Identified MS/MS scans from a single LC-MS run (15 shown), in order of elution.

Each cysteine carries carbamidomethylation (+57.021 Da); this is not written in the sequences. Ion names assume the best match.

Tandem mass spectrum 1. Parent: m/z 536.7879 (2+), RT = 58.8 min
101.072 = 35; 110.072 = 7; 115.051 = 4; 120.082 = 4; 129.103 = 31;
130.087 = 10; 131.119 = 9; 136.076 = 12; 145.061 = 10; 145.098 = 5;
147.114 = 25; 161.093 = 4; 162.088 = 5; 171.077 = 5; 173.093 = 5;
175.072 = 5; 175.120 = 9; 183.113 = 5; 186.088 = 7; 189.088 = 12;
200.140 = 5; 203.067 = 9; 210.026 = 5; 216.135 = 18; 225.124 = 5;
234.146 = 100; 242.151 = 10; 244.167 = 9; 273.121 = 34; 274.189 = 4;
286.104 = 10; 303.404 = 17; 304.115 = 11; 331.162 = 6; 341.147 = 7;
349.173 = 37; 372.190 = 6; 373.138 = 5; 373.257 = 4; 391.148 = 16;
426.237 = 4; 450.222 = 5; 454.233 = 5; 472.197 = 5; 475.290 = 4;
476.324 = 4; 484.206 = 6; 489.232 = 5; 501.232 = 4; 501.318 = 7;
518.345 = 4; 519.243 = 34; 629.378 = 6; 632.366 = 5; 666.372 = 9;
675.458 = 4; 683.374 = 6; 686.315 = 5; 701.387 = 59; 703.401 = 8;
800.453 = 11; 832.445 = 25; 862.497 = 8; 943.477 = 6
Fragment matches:
m/z 147.114: y1
m/z 475.290: y4
m/z 701.387: y6
m/z 800.453: y7
m/z 145.061: b2
m/z 273.121: b3
m/z 372.190: b4
m/z 129.103: y1-18
m/z 130.087: y1-17
m/z 683.374: y6-18
m/z 341.147: internal-PEN
m/z 454.233: internal-QVPE
m/z 101.072: imm. Q
Peptide: SGQVPENLTK (firm, 99%)
Probably co-isolated: SDTRPEYQQQVVR (3+), giving y1 175.120, b2 203.067, y2 274.189, b3 304.115, y3 373.257, y4 501.318, y5 629.378, b6 686.315

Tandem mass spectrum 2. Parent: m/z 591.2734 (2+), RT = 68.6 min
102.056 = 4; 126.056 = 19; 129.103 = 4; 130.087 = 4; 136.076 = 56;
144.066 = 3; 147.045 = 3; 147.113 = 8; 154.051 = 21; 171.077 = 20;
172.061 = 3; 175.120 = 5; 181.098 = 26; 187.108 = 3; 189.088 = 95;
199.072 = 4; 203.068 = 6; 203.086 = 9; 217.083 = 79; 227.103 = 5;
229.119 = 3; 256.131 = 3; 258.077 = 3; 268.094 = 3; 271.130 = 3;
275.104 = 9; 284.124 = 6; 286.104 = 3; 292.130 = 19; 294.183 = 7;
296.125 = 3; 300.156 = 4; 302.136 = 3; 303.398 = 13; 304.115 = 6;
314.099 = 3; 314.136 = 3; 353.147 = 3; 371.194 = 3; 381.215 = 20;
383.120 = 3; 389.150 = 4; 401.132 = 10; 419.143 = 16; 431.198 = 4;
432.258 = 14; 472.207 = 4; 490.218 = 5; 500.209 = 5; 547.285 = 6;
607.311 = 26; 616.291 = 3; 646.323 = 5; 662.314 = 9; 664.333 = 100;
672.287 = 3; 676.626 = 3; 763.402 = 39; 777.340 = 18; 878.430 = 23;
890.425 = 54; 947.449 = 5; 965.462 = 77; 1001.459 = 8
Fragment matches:
m/z 147.113: y1
m/z 294.183: y2
m/z 381.215: y3
m/z 607.311: y5
m/z 664.333: y6
m/z 763.402: y7
m/z 878.430: y8
m/z 965.462: y9
m/z 217.083: b2
m/z 304.115: b3
m/z 419.143: b4
m/z 672.287: b7
m/z 129.103: y1-18
m/z 130.087: y1-17
m/z 646.323: y6-18
m/z 947.449: y9-18
m/z 199.072: b2-18
m/z 286.104: b3-18
m/z 401.132: b4-18
m/z 189.088: a2
m/z 203.068: internal-SD
m/z 227.103: internal-PE
m/z 284.124: internal-GPE
m/z 296.125: internal-PES-18
m/z 302.136: internal-SDV
m/z 314.136: internal-PES
m/z 102.056: imm. E
Peptide: SESDVGPESFK (firm, 99%)

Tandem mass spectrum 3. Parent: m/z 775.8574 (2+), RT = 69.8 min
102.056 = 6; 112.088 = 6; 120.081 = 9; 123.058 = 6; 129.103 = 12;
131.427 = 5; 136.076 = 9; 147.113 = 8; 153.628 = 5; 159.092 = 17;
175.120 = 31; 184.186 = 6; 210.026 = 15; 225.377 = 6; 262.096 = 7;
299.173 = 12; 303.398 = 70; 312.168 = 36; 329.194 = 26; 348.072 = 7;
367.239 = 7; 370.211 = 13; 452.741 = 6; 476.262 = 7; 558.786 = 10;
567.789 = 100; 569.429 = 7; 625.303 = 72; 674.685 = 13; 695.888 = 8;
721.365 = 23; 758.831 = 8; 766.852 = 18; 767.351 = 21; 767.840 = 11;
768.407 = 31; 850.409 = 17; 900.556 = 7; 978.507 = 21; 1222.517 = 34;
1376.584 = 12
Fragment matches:
m/z 175.120: y1
m/z 329.194: y3
m/z 476.262: y4
m/z 721.365: y7
m/z 850.409: y8
m/z 567.789: y10^2
m/z 625.303: y11^2
m/z 1222.517: b10
m/z 1376.584: b12
m/z 312.168: y3-17
m/z 558.786: y10-18^2
m/z 766.852: parent-18^2
m/z 102.056: imm. E
m/z 112.088: imm. R-17
m/z 120.081: imm. F
m/z 159.092: imm. W
m/z 767.351: parent-18^2 13C
Peptide: WDDQRESGTFPGR (firm, 99%)

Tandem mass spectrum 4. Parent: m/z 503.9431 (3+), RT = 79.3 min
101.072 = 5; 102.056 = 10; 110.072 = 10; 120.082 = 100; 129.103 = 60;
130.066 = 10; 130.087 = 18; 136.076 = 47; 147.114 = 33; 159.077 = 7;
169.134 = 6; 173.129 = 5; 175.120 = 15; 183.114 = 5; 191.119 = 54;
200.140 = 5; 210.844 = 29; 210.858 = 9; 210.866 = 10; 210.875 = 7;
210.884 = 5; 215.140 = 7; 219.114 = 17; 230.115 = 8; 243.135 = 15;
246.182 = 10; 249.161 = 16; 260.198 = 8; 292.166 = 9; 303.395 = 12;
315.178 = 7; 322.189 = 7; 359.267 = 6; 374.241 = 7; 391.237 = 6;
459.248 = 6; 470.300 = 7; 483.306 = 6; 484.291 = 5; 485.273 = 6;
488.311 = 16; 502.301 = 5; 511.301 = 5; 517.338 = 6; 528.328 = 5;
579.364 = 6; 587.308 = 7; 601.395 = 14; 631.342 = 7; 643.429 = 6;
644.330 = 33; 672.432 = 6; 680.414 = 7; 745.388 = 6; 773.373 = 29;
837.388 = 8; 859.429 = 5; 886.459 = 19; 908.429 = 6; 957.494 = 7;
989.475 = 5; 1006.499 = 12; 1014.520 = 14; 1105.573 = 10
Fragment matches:
m/z 147.114: y1
m/z 260.198: y2
m/z 374.241: y3
m/z 502.301: y4
m/z 631.342: y5
m/z 745.388: y6
m/z 859.429: y7
m/z 1006.499: y8
m/z 1105.573: y9
m/z 129.103: y1-18
m/z 130.087: y1-17
m/z 484.291: y4-18
m/z 485.273: y4-17
m/z 989.475: y8-17
m/z 249.161: a2
m/z 391.237: internal-YKV
m/z 101.072: imm. Q
m/z 102.056: imm. E
m/z 120.082: imm. F
m/z 136.076: imm. Y
Peptide: LYKVFNNEQNLK (firm, 99%)

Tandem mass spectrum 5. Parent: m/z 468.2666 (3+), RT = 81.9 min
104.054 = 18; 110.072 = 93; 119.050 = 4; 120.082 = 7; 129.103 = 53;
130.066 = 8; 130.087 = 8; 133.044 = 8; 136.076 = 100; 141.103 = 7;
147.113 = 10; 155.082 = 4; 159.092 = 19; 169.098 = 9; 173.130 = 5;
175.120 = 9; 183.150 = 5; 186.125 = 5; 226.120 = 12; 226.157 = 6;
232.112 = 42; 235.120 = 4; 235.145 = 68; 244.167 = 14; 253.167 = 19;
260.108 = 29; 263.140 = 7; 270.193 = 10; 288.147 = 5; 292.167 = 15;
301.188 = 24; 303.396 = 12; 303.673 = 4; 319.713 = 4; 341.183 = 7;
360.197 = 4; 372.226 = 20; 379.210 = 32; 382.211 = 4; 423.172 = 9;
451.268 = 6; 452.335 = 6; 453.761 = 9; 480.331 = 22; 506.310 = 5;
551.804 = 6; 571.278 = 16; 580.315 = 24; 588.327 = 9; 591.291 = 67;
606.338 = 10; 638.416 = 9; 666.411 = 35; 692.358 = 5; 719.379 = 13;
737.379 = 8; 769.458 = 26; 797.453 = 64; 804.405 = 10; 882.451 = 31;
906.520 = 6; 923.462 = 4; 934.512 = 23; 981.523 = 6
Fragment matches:
m/z 147.113: y1
m/z 244.167: y2
m/z 301.188: y3
m/z 372.226: y4
m/z 235.145: y5^2
m/z 606.338: y6
m/z 303.673: y6^2
m/z 737.379: y7
m/z 923.462: y8
m/z 270.193: b2
m/z 480.331: b4
m/z 666.411: b5
m/z 797.453: b6
m/z 934.512: b7
m/z 551.804: b9^2
m/z 580.315: b10^2
m/z 129.103: y1-18
m/z 130.087: y1-17
m/z 226.157: y2-18
m/z 253.167: b2-17
m/z 175.120: b3-18^2
m/z 452.335: a4
m/z 638.416: a5
m/z 769.458: a6
m/z 906.520: a7
m/z 141.103: internal-PA-28
m/z 155.082: internal-GP
m/z 169.098: internal-PA
m/z 226.120: internal-PAG
m/z 235.120: internal-HP
m/z 104.054: imm. M
m/z 110.072: imm. H
m/z 159.092: imm. W
Peptide: LRPLWMHPAGPK (firm, 99%)
Probably co-isolated: YVCVYKPDGFR (3+), giving b2 263.140, y3 379.210, b3 423.172, y5 591.291, y7 882.451, y8 981.523

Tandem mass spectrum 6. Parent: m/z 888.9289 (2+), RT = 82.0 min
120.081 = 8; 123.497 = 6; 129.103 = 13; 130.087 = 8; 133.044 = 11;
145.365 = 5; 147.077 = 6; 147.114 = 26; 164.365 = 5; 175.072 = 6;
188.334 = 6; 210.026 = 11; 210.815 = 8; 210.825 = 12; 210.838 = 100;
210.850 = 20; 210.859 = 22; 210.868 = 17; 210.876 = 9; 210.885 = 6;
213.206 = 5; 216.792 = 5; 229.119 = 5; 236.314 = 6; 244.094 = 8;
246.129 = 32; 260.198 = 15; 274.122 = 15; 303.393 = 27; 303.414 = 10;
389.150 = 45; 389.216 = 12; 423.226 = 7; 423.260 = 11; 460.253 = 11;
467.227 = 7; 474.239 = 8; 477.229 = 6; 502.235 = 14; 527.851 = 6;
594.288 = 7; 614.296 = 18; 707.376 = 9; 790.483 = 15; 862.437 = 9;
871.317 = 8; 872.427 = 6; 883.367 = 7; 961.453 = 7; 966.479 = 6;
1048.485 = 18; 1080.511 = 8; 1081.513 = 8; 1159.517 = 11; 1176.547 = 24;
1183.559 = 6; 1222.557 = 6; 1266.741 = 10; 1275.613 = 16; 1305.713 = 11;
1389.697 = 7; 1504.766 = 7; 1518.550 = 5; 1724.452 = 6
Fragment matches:
m/z 147.114: y1
m/z 389.216: y4
m/z 460.253: y5
m/z 961.453: y9
m/z 1048.485: y10
m/z 1176.547: y11
m/z 1275.613: y12
m/z 274.122: b2
m/z 389.150: b3
m/z 502.235: b4
m/z 129.103: y1-18
m/z 130.087: y1-17
m/z 1159.517: y11-17
m/z 133.044: a1
m/z 246.129: a2
m/z 474.239: a4
Peptide: CIDLVQSNMQQAGGQK (firm, 99%)

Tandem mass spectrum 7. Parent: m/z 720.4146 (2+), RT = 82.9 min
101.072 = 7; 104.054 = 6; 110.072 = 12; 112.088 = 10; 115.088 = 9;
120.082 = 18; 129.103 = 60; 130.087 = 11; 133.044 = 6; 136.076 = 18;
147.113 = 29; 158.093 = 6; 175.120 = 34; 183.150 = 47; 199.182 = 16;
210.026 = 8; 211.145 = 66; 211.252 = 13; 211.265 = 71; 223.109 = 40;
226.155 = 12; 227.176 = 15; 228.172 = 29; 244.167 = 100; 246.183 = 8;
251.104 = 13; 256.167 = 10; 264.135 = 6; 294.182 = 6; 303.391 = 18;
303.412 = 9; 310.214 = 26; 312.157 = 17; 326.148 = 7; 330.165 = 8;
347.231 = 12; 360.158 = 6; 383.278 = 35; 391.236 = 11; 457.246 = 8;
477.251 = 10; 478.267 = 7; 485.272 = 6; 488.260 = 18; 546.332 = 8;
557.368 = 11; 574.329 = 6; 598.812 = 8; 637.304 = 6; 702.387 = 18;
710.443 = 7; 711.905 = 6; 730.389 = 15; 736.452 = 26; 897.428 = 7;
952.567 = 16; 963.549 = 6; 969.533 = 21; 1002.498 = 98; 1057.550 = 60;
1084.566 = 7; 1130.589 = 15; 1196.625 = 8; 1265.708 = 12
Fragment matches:
m/z 175.120: y1
m/z 488.260: y4
m/z 730.389: y6
m/z 1057.550: y9
m/z 227.176: b2
m/z 383.278: b3
m/z 710.443: b6
m/z 952.567: b8
m/z 1265.708: b11
m/z 158.093: y1-17
m/z 1196.625: y10-17
m/z 598.812: y10-17^2
m/z 199.182: a2
m/z 711.905: parent-17^2
m/z 101.072: imm. Q
m/z 104.054: imm. M
m/z 112.088: imm. R-17
Peptide: LIRPMVLEQGQR (good, 90%)

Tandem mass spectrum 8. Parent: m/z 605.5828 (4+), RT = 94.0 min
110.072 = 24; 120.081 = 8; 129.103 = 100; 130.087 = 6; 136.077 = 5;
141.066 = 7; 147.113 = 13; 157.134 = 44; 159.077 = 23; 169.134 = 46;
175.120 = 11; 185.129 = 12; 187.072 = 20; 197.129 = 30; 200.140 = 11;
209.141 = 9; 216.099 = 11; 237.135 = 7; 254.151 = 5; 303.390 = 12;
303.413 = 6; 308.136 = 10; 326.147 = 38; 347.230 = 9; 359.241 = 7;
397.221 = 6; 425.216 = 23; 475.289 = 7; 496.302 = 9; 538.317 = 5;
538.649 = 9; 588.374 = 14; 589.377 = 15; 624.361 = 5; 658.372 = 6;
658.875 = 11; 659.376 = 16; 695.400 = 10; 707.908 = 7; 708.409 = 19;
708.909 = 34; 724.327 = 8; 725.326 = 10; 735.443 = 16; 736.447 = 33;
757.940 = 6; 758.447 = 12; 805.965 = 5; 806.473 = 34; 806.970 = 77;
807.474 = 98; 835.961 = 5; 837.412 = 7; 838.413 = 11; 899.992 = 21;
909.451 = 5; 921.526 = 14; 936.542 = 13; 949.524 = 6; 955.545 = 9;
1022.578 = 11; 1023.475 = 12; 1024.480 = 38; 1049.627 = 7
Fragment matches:
m/z 175.120: y1
m/z 359.241: y3
m/z 496.302: y4
m/z 624.361: y5
m/z 695.400: y6
m/z 936.542: y8
m/z 1049.627: y9
m/z 835.961: y14^2
m/z 899.992: y16^2
m/z 949.524: y17^2
m/z 326.147: b3
m/z 425.216: b4
m/z 308.136: b3-18
m/z 397.221: a4
m/z 110.072: imm. H
Peptide: STHVPVGADQIQHIQLAQHLAR (firm, 99%)

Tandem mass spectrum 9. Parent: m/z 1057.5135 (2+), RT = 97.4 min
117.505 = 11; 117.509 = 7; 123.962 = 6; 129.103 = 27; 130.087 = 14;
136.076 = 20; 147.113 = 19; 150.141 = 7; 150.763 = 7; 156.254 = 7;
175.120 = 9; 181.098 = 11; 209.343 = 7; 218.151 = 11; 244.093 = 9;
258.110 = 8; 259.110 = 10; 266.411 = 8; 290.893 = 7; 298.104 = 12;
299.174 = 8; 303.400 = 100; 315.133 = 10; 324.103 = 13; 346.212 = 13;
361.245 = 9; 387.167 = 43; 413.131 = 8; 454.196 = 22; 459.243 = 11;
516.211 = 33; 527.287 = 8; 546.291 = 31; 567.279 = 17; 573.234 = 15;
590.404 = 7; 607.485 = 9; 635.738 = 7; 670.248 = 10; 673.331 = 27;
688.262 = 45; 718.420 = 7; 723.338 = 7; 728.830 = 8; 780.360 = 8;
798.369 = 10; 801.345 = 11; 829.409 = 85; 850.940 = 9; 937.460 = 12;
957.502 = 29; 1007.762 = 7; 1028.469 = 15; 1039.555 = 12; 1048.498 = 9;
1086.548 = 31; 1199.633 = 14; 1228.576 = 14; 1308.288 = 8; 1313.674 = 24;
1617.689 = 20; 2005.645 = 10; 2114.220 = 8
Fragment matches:
m/z 147.113: y1
m/z 218.151: y2
m/z 346.212: y4
m/z 546.291: y6
m/z 829.409: y9
m/z 957.502: y10
m/z 1086.548: y11
m/z 1199.633: y12
m/z 1313.674: y13
m/z 259.110: b2
m/z 387.167: b3
m/z 516.211: b4
m/z 573.234: b5
m/z 688.262: b6
m/z 801.345: b7
m/z 1028.469: b9
m/z 129.103: y1-18
m/z 130.087: y1-17
m/z 670.248: b6-18
m/z 1048.498: parent-18^2
m/z 258.110: internal-QE
m/z 315.133: internal-QEG
Peptide: [Gln->pyro-Glu]-QFQEGDINIEKPADAEGAAK (firm, 99%)

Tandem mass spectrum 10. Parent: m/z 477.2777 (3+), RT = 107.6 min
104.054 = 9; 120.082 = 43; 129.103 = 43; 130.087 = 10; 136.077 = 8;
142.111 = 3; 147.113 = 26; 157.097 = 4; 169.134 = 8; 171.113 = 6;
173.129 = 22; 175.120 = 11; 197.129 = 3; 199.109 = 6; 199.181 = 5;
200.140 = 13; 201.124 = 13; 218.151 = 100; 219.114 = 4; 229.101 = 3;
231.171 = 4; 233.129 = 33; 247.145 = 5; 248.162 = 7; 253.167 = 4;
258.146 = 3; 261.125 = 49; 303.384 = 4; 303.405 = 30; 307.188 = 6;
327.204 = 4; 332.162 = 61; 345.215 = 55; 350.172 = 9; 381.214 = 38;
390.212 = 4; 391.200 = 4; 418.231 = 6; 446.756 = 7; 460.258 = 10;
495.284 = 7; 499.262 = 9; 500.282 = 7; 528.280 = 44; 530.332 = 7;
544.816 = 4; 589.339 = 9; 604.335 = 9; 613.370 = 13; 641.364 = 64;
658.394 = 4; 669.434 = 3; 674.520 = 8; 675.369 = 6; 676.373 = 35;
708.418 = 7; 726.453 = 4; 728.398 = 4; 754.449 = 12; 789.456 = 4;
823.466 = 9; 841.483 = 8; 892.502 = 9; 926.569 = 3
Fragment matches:
m/z 147.113: y1
m/z 248.162: y2
m/z 345.215: y3
m/z 589.339: y5
m/z 676.373: y6
m/z 789.456: y7
m/z 528.280: b4
m/z 641.364: b5
m/z 754.449: b6
m/z 841.483: b7
m/z 129.103: y1-18
m/z 130.087: y1-17
m/z 327.204: y3-18
m/z 253.167: b2-17
m/z 823.466: b7-18
m/z 500.282: a4
m/z 613.370: a5
m/z 726.453: a6
m/z 104.054: imm. M
Peptide: LREELLSIMPTK (firm, 99%)
Probably co-isolated: KGGTQHLGLPVFASVAEAK (4+), giving y2 218.151, y4 418.231, y6 604.335, y7 675.369, b9 892.502

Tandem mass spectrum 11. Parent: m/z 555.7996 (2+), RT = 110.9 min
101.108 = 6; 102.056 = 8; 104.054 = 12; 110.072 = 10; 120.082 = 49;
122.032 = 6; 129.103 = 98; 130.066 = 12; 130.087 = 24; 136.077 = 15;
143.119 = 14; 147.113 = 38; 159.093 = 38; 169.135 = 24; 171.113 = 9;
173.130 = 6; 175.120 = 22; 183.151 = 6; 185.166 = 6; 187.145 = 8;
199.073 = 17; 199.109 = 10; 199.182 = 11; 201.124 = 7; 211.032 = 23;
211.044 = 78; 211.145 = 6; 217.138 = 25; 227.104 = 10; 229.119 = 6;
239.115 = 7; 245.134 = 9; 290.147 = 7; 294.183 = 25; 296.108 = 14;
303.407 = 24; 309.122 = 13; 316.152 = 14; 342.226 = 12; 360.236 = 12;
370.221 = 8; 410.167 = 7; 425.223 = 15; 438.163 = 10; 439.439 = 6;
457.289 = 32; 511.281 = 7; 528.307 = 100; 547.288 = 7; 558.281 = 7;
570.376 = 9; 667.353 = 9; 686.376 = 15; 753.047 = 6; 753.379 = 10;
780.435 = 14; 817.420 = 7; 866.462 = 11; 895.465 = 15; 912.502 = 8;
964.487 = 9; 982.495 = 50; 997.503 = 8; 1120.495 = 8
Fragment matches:
m/z 147.113: y1
m/z 294.183: y2
m/z 425.223: y3
m/z 667.353: y5
m/z 780.435: y6
m/z 895.465: y7
m/z 982.495: y8
m/z 686.376: b6
m/z 817.420: b7
m/z 964.487: b8
m/z 129.103: y1-18
m/z 130.087: y1-17
m/z 199.109: b2-17
m/z 101.108: a1
m/z 547.288: parent-17^2
m/z 316.152: internal-SDL
m/z 102.056: imm. E
m/z 104.054: imm. M
m/z 120.082: imm. F
Peptide: KSDLLEMFK (firm, 99%)

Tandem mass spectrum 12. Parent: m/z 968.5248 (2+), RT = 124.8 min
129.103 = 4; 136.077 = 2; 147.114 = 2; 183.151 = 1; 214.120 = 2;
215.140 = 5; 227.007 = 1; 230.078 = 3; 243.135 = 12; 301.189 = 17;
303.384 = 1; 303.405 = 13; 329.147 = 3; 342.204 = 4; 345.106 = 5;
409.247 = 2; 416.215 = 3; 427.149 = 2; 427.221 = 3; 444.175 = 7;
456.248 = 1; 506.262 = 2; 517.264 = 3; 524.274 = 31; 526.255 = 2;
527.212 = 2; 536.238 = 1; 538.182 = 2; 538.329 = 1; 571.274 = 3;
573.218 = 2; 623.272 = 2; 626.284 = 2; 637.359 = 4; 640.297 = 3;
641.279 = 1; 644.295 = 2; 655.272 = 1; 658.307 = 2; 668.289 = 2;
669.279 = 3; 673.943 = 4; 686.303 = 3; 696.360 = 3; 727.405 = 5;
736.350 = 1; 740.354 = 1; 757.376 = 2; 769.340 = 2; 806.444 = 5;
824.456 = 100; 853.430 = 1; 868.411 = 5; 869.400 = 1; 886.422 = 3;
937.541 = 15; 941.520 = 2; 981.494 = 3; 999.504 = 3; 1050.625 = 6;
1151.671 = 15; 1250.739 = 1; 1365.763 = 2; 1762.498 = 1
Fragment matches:
m/z 147.114: y1
m/z 301.189: y3
m/z 416.215: y4
m/z 517.264: y5
m/z 727.405: y7
m/z 824.456: y8
m/z 937.541: y9
m/z 1050.625: y10
m/z 1151.671: y11
m/z 1250.739: y12
m/z 1365.763: y13
m/z 243.135: b2
m/z 342.204: b3
m/z 456.248: b4
m/z 571.274: b5
m/z 686.303: b6
m/z 886.422: b8
m/z 999.504: b9
m/z 129.103: y1-18
m/z 806.444: y8-18
m/z 668.289: b6-18
m/z 669.279: b6-17
m/z 868.411: b8-18
m/z 869.400: b8-17
m/z 981.494: b9-18
m/z 215.140: a2
m/z 658.307: a6
m/z 214.120: internal-VN
m/z 230.078: internal-ND
m/z 329.147: internal-VND
m/z 345.106: internal-NDD
m/z 409.247: internal-PPLT
m/z 427.221: internal-PLTD
m/z 444.175: internal-VNDD
m/z 524.274: internal-PPLTD
Peptide: LEVNDDVTLLPPLTDPGK (firm, 99%)

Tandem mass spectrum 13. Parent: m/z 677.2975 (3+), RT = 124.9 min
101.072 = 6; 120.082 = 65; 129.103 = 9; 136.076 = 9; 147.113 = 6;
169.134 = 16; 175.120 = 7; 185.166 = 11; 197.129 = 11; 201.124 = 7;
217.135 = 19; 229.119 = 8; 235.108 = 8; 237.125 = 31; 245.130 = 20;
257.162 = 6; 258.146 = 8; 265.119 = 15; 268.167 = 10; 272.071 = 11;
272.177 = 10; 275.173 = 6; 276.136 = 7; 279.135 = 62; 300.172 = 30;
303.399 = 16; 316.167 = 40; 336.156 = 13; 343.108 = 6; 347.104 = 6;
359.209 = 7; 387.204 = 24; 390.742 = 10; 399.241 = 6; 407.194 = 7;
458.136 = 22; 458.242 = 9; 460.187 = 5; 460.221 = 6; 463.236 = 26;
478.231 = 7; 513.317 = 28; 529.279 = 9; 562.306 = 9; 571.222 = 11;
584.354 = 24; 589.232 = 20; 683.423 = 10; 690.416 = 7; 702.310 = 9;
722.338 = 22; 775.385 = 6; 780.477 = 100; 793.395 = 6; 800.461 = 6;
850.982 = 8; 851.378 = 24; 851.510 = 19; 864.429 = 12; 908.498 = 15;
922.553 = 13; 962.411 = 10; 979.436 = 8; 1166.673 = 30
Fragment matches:
m/z 147.113: y1
m/z 275.173: y2
m/z 463.236: y4
m/z 562.306: y5
m/z 722.338: y6
m/z 851.378: y7
m/z 979.436: y8
m/z 589.232: b5
m/z 702.310: b6
m/z 129.103: y1-18
m/z 257.162: y2-18
m/z 258.146: y2-17
m/z 962.411: y8-17
m/z 272.071: b2-18
m/z 343.108: b3-18
m/z 458.136: b4-18
m/z 571.222: b5-18
m/z 347.104: internal-CAD
m/z 460.187: internal-CADL
m/z 101.072: imm. Q
m/z 120.082: imm. F
Peptide: ECADLISDFQECVGMQK (firm, 99%)
Probably co-isolated: TYAAAPFAAPFAAPVAPVAAR (3+), giving y1 175.120, b2 265.119, b3 336.156, b4 407.194, b5 478.231, y5 513.317, y6 584.354, y7 683.423, y8 780.477, b8 793.395, y9 851.510, b9 864.429, y10 922.553, y12 1166.673

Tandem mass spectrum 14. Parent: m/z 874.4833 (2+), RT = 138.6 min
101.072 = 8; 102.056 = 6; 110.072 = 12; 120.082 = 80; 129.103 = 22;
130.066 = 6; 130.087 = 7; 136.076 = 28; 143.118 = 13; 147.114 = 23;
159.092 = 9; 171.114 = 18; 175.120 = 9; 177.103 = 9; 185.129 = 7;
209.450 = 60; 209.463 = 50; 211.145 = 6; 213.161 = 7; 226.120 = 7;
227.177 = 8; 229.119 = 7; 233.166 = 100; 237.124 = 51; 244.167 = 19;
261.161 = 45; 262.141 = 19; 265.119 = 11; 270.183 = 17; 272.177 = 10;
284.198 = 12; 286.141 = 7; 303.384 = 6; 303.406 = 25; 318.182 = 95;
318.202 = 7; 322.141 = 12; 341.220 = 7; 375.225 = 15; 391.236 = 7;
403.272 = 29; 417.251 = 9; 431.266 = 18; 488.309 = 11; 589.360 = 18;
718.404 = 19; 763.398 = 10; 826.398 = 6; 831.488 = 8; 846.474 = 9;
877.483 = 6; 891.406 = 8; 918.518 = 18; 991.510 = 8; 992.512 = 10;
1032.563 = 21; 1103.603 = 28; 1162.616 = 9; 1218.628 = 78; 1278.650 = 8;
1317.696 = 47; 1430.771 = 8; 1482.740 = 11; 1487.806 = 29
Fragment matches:
m/z 147.114: y1
m/z 262.141: y2
m/z 375.225: y3
m/z 488.309: y4
m/z 589.360: y5
m/z 718.404: y6
m/z 831.488: y7
m/z 918.518: y8
m/z 1032.563: y9
m/z 1103.603: y10
m/z 1218.628: y11
m/z 1317.696: y12
m/z 1430.771: y13
m/z 1487.806: y14
m/z 261.161: b2
m/z 318.182: b3
m/z 431.266: b4
m/z 129.103: y1-18
m/z 130.087: y1-17
m/z 233.166: a2
m/z 403.272: a4
m/z 143.118: internal-IG-28
m/z 171.114: internal-IG
m/z 213.161: internal-LV
m/z 227.177: internal-LI
m/z 229.119: internal-ID
m/z 270.183: internal-GLV
m/z 284.198: internal-IGL
m/z 286.141: internal-VDA
m/z 102.056: imm. E
m/z 120.082: imm. F
Peptide: FIGLVDANSIETLIDK (firm, 99%)

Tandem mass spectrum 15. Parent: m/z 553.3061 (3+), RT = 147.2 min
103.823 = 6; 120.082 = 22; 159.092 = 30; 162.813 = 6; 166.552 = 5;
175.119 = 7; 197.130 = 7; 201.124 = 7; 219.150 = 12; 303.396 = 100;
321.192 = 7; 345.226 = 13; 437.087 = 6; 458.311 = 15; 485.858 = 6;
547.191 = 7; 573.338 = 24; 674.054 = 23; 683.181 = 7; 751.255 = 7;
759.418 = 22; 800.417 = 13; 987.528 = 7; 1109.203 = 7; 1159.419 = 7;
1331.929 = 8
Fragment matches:
m/z 175.119: y1
m/z 345.226: y3
m/z 458.311: y4
m/z 573.338: y5
m/z 759.418: y6
m/z 987.528: y8
m/z 800.417: b7
m/z 219.150: a2
m/z 197.130: internal-PV
m/z 120.082: imm. F
m/z 159.092: imm. W
Peptide: FVDPVLEVWDIIGR (firm, 99%)

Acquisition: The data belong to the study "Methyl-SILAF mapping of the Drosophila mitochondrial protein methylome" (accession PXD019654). Species sampled: Drosophila melanogaster. Enzymatic digestion was performed using trypsin. Acquired with HCD fragmentation.